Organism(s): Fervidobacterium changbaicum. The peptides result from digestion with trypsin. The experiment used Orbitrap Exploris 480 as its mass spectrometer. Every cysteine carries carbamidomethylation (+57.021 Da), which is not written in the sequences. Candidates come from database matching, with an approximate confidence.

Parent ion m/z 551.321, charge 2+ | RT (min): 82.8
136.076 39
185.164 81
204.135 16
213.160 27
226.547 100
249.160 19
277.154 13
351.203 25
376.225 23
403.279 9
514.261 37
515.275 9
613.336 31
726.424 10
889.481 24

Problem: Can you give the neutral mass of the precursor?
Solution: Using (m/z − 1.00728) × 2, the mass is 1100.627 Da.

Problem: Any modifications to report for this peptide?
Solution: No, nothing to report.

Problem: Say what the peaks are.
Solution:
  204.135 y2
  351.203 y3
  514.261 y4
  613.336 y5
  726.424 y6
  889.481 y7
  213.160 b2
  376.225 b3
  185.164 a2
  249.160 YL-28 internal
  277.154 YL internal
  136.076 Y immonium

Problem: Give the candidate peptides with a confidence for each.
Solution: LVYLVYFGK
Reliability: confident
Close rivals: nothing close